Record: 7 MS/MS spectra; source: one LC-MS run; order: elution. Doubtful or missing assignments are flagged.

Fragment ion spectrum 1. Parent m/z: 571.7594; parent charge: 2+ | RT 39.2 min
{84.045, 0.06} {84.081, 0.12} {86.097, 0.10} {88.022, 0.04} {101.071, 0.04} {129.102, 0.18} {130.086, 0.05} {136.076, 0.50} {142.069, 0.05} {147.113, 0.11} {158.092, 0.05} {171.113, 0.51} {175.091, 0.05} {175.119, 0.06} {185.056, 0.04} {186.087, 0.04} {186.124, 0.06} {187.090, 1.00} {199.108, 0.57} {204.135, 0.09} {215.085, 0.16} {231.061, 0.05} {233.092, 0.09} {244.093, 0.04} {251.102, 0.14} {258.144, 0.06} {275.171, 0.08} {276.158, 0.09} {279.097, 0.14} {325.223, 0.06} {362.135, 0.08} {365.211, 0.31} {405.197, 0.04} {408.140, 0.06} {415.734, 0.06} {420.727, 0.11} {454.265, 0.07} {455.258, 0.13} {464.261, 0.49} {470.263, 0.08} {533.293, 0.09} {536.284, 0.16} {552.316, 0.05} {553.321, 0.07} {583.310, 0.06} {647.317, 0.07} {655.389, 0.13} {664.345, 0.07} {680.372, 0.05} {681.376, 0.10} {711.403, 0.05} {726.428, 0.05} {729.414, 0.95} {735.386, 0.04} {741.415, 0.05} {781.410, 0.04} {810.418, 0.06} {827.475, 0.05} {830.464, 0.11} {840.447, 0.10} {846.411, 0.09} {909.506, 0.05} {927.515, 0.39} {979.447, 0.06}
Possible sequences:
  YDT[+27.9949]AQGGFAGK 90%
Labelled peaks: immonium Y = 136.08, y1-H2O = 129.10, y6 = 536.28, b2 = 279.10, a2 = 251.10, immonium K-NH3 = 84.08, y1 = 147.11, y9-H2O = 846.41, y2 = 204.14, y3 = 275.17, y7-NH3 = 647.32, y7 = 664.35, y3-NH3 = 258.14, y10 = 979.45, y2-H2O = 186.12, b3 = 408.14, immonium Q-NH3 = 84.05, y1-NH3 = 130.09, immonium Q = 101.07, y8 = 735.39

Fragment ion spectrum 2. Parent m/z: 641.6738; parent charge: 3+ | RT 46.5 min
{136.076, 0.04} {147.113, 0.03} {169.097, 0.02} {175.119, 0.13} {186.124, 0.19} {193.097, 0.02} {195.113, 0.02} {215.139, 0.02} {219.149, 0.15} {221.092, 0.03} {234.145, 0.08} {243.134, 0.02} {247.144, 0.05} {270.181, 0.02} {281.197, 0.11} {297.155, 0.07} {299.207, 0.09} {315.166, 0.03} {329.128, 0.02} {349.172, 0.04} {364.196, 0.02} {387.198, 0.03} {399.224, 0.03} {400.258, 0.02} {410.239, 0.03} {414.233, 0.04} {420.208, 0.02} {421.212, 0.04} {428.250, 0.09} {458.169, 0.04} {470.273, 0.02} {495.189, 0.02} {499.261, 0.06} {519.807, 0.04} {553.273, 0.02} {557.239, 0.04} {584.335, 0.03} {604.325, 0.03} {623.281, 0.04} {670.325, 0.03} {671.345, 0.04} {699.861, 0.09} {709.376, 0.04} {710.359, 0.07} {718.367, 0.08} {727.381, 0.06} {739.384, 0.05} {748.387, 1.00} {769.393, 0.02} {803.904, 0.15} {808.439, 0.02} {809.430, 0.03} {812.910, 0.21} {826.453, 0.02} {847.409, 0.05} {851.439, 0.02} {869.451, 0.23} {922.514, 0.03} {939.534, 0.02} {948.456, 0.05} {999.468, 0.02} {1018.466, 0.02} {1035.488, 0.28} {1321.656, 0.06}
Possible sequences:
  GKIEPGC[+71.0371]EVIVPSRPDR 75%
  something unlisted 25%
Labelled peaks: y13(2+) = 748.39, y15(2+) = 869.45, y14(2+) = 812.91, b2 = 186.12, y14-H2O(2+) = 803.90, y1 = 175.12, b3-H2O = 281.20, b4 = 428.25, b3 = 299.21, y12(2+) = 699.86, y6-NH3 = 710.36, y6 = 727.38, y13-H2O(2+) = 739.38, y9(2+) = 519.81, y6-H2O = 709.38, internal-EPGC[+71.0371] = 458.17, internal-PGC[+71.0371]EV = 557.24, y11(2+) = 671.35, internal-PGC[+71.0371]EVI = 670.33, y7-NH3 = 809.43, y3 = 387.20, b4-H2O = 410.24, y8-NH3 = 922.51, b2-NH3 = 169.10, a4 = 400.26, internal-PSRPD = 553.27, y7 = 826.45, internal-IE = 243.13, y8 = 939.53, y7-H2O = 808.44, y6(2+) = 364.20, internal-IE-CO = 215.14, y8(2+) = 470.27, internal-PGC[+71.0371] = 329.13

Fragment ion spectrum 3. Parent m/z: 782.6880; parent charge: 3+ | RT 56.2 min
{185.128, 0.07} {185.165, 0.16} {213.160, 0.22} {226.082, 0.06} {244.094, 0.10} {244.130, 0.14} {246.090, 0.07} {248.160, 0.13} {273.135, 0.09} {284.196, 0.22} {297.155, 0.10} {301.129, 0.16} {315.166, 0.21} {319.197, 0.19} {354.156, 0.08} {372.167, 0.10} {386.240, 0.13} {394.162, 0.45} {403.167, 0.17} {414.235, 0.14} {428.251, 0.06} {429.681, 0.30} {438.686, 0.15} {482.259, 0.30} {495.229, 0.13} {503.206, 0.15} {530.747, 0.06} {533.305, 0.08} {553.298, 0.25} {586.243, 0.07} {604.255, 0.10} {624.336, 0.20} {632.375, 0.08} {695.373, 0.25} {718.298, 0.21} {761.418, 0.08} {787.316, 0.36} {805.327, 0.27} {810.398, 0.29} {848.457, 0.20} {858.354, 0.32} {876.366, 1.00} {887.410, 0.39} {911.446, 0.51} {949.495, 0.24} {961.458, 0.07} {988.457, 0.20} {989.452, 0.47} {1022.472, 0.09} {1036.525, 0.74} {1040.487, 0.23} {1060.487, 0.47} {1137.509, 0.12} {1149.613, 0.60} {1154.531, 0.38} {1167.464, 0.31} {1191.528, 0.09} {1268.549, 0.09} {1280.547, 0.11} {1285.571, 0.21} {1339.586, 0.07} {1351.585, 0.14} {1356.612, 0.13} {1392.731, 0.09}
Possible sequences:
  HYAMTNSALAMNETDAAAYATK at M+1 99%
Labelled peaks: b8 = 876.37, y9 = 911.45, b10 = 1060.49, b9 = 989.45, b7-H2O(2+) = 394.16, y11 = 1154.53, b7-H2O = 787.32, b8-H2O = 858.35, b8-H2O(2+) = 429.68, y4 = 482.26, y8 = 810.40, b7 = 805.33, y5 = 553.30, y7 = 695.37, y10 = 1040.49, b6 = 718.30, y12 = 1285.57, y6 = 624.34, y3 = 319.20, b7(2+) = 403.17, b2 = 301.13, b8(2+) = 438.69, b4 = 503.21, y13 = 1356.61, y2 = 248.16, b9(2+) = 495.23, y11-NH3 = 1137.51, b5 = 604.26, b3 = 372.17, internal-NE = 244.09, b11 = 1191.53, a2 = 273.14, y12-NH3 = 1268.55, y10-H2O = 1022.47, b3-H2O = 354.16, y13-NH3 = 1339.59, a9 = 961.46, b5-H2O = 586.24, internal-MN = 246.09, internal-AL = 185.13, b10(2+) = 530.75, internal-NE-H2O = 226.08

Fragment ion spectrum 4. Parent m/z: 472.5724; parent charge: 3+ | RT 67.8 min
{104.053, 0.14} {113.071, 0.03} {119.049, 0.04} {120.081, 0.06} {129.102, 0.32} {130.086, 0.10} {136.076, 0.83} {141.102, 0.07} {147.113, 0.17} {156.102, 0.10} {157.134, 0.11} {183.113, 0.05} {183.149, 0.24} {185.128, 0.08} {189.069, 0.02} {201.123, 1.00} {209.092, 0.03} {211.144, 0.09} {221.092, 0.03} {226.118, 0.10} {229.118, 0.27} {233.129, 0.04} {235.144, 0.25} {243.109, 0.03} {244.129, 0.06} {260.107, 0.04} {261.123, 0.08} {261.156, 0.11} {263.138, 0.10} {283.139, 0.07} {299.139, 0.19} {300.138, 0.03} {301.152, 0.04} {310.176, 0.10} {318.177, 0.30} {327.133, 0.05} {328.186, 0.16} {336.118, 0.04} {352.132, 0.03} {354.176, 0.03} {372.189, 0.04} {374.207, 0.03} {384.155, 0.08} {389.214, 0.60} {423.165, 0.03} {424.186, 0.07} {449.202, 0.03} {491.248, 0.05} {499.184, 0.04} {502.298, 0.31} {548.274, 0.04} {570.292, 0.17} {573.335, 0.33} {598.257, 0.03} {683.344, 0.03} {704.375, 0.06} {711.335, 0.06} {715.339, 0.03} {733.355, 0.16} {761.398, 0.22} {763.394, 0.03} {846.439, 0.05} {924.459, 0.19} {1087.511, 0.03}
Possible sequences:
  DIVYYGMALAGNK at M+1 99%
Labelled peaks: a2 = 201.12, immonium Y = 136.08, y4 = 389.21, y6 = 573.34, y1-H2O = 129.10, y5 = 502.30, y3 = 318.18, b2 = 229.12, internal-VY-CO = 235.14, y8 = 761.40, internal-YY-CO = 299.14, y9 = 924.46, y1 = 147.11, b3 = 328.19, immonium M = 104.05, internal-AL-CO = 157.13, y2 = 261.16, y1-NH3 = 130.09, internal-VY = 263.14, b3-H2O = 310.18, internal-AL = 185.13, internal-YYG = 384.16, b6 = 711.34, y7 = 704.38, y2-NH3 = 244.13, b4 = 491.25, internal-YY = 327.13, y3-NH3 = 301.15, internal-GMA = 260.11, y4-NH3 = 372.19, internal-AGN = 243.11, a6 = 683.34, internal-YGM = 352.13, internal-YG = 221.09, internal-GM = 189.07

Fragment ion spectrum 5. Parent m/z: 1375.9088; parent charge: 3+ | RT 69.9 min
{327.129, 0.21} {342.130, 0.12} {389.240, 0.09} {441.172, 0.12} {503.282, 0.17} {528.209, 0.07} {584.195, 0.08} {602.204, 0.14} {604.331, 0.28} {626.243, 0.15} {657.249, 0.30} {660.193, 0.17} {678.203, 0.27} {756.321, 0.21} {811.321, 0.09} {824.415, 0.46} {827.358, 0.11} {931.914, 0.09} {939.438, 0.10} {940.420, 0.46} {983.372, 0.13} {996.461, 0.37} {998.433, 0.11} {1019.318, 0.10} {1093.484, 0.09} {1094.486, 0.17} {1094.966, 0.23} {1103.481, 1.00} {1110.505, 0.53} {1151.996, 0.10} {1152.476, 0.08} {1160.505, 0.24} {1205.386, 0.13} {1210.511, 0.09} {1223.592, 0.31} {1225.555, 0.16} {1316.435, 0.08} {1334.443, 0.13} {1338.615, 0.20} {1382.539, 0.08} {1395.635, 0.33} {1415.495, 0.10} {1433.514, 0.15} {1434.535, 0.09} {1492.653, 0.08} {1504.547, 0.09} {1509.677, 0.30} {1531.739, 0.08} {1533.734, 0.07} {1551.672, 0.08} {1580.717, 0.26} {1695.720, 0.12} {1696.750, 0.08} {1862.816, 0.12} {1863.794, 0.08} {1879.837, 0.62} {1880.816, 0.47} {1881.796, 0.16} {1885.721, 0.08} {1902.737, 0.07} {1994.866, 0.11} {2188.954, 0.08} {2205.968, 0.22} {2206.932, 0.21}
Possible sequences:
  DSDGDGMPDEWEVANGLNP[+15.9949]NDPSDANGDINGDGYTNIEK at M+2 98%
Labelled peaks: y18 = 1879.84, y10 = 1110.51, y18(2+) = 940.42, y7 = 824.42, y9 = 996.46, y13 = 1395.64, y11 = 1223.59, internal-PDEWE = 657.25, y14 = 1509.68, y5 = 604.33, b7 = 678.20, y15 = 1580.72, internal-PDEWEV = 756.32, internal-NDP = 327.13, y12 = 1338.62, y10-NH3 13C = 1094.49, b7-H2O = 660.19, y4 = 503.28, b13 = 1433.51, b11 = 1205.39, b12 = 1334.44, y18-NH3 = 1862.82, y16 = 1695.72, internal-PDE = 342.13, y19 = 1994.87, b10 = 1019.32, y8 = 939.44, b13-H2O = 1415.50, y10-NH3 = 1093.48, y18-NH3(2+) = 931.91, y3 = 389.24, b14 = 1504.55, b12-H2O = 1316.44, b18-NH3 = 1885.72, y14-NH3 = 1492.65, b18 = 1902.74, internal-PDEW = 528.21

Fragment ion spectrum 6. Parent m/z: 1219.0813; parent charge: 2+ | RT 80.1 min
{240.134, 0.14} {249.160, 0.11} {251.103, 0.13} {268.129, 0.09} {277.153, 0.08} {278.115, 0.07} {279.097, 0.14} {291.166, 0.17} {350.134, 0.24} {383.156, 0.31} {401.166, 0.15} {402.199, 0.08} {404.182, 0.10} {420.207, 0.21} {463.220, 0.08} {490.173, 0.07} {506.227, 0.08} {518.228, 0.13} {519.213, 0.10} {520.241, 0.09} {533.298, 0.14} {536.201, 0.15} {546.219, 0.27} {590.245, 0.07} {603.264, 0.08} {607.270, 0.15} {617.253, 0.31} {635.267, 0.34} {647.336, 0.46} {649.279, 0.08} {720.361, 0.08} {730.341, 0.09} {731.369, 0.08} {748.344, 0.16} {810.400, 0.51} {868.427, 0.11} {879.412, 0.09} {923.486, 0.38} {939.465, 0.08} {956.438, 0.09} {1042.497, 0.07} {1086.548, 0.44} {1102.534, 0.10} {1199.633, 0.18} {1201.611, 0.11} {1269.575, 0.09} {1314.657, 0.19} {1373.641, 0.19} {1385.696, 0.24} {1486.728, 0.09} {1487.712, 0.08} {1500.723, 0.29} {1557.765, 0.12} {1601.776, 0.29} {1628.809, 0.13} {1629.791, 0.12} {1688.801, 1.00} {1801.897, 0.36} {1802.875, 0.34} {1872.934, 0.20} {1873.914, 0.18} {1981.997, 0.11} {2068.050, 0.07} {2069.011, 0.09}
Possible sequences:
  EGVDYAISTDADIYLYNIESGK at M+1 99%
Labelled peaks: y15 = 1688.80, y7 = 810.40, y6 = 647.34, y9 = 1086.55, y8 = 923.49, y16 = 1801.90, b6 = 635.27, b6-H2O = 617.25, b4-H2O = 383.16, y13 = 1500.72, y14 = 1601.78, b5-H2O = 546.22, y12 = 1385.70, internal-DYA = 350.13, y4 = 420.21, y17 = 1872.93, y11 = 1314.66, y10 = 1199.63, y3 = 291.17, b7 = 748.34, b4 = 401.17, a6 = 607.27, internal-DY = 279.10, y5 = 533.30, internal-DY-CO = 251.10, internal-IY-CO = 249.16, b7-H2O = 730.34, internal-YNIE = 520.24, b3-H2O = 268.13, internal-DYAI = 463.22, internal-IY = 277.15, y4-H2O = 402.20, a7 = 720.36, internal-YN = 278.12

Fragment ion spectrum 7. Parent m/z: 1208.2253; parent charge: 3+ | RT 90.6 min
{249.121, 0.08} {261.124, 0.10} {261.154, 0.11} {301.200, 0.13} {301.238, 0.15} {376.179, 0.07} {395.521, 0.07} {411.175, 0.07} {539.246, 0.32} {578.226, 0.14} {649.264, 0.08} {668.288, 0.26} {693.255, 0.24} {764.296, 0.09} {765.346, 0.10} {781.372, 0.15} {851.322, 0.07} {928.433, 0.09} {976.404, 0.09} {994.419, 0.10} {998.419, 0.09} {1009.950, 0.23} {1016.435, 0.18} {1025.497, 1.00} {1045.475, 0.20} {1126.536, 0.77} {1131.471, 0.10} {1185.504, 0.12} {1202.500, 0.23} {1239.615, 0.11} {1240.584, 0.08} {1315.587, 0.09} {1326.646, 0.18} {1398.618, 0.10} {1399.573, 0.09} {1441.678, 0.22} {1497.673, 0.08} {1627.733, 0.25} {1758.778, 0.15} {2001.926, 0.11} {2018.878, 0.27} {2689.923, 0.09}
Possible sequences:
  TFFDEYNVDALTVAPYM[+15.9949]GEDSITPFLEYDNK at M+2 65%
  TFFDEYNVDALTVAP[+15.9949]YMGEDSITPFLEYDNK at M+2 25%
The fragments leave the site open.
Labelled peaks, taking the likeliest candidate: y8 = 1025.50, y9 = 1126.54, y4 = 539.25, y5 = 668.29, y14 = 1627.73, b10 = 1202.50, y12 = 1441.68, b8 = 1016.44, y11 = 1326.65, y6 = 781.37, y2 = 261.15, y10 = 1239.62, b12-H2O = 1398.62, b9 = 1131.47, y4-H2O(2+) = 261.12, internal-PFLEYD = 765.35, y7 = 928.43, b8-H2O = 998.42, b11 = 1315.59, b2 = 249.12, b13-H2O = 1497.67, y3 = 376.18

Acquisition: The biological material was derived from Segatella baroniae B14. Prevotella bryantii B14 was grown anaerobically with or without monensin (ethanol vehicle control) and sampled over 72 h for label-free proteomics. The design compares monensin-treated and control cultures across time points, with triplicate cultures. Sample conditions: strain: B14; material: cells; medium: M2-B. Digestion of the proteins employed trypsin. Instrument used: Q Exactive HF. Fragmentation used: HCD.